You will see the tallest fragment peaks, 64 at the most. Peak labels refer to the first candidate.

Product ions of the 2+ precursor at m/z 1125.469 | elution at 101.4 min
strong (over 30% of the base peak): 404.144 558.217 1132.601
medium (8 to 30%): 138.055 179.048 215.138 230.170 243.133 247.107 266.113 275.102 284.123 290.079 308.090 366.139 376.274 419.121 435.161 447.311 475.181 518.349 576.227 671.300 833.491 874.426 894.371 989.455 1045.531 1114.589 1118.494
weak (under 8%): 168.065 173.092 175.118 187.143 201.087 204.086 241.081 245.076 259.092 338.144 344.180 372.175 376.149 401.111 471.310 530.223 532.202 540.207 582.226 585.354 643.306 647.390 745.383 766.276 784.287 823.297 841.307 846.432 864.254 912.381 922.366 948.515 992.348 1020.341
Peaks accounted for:
a2 201.087
intact tag 230.170
a3 338.144
b3 366.139
y1 376.274
b4-H3PO4 435.161
y2 447.311
y3 518.349
b5-H3PO4 582.226
y4 647.390
y6 833.491
b7-H3PO4 864.254
y7 948.515
b9-H3PO4 1020.341
y9-H2O 1114.589
y9 1132.601
Best candidate: (+42.01)-ADHS(+79.97)FS(+79.97)DGVPSDSVEAAK(+229.16)
Reliability: 45%
Runners-up: (+42.01)-ADHS(+79.97)FSDGVPS(+79.97)DSVEAAK(+229.16) 45%; (+42.01)-ADHSFS(+79.97)DGVPS(+79.97)DSVEAAK(+229.16) 5%
The site of the modification is ambiguous.
Protein match: Nucleosome assembly protein 1-like 4 (NAP1L4, Q99733)
Observed mass: 2248.923 Da

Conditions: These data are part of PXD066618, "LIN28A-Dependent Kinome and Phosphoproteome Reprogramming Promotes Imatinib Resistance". The specimen is from Homo sapiens. Experimental condition: material: cells; medium: IMDM with GlutaMAX and 10% fetal bovine serum; extract: pSer/pThr phosphopeptides (Ti4+-IMAC). Protease: trypsin. Mass spectrometer Q Exactive Plus, fragmentation HCD.